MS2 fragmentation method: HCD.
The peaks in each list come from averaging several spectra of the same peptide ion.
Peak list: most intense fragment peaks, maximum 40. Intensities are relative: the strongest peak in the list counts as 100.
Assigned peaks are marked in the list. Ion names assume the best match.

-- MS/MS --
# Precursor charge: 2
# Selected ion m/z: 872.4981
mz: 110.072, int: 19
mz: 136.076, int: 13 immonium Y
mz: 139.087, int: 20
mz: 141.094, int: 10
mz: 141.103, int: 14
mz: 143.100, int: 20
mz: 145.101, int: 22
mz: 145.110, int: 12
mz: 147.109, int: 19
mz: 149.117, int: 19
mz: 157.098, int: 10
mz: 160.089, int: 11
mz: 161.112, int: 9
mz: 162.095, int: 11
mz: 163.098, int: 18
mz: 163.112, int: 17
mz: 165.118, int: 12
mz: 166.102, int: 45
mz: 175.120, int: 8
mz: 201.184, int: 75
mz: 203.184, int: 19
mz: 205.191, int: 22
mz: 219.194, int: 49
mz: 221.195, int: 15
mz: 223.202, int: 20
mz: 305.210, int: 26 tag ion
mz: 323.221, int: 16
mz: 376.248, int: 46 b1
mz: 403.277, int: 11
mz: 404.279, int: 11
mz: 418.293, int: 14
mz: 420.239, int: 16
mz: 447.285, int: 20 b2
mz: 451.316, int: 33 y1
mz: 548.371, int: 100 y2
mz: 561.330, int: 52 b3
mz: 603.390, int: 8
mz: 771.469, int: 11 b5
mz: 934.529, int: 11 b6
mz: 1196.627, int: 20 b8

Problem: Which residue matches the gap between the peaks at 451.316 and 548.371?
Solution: Observed 97.055, residue mass 97.053, matched to proline (P).

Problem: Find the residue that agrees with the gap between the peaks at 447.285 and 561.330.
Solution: Peak-to-peak difference 114.045; matches asparagine (N), residue mass 114.043.

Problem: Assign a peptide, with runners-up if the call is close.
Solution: (+304.21)-AANPLYFDPK(+304.21), probability 0.99

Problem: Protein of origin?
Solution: Fructose-bisphosphate aldolase class 1 (fbaB, P0A991), residues 86 to 95.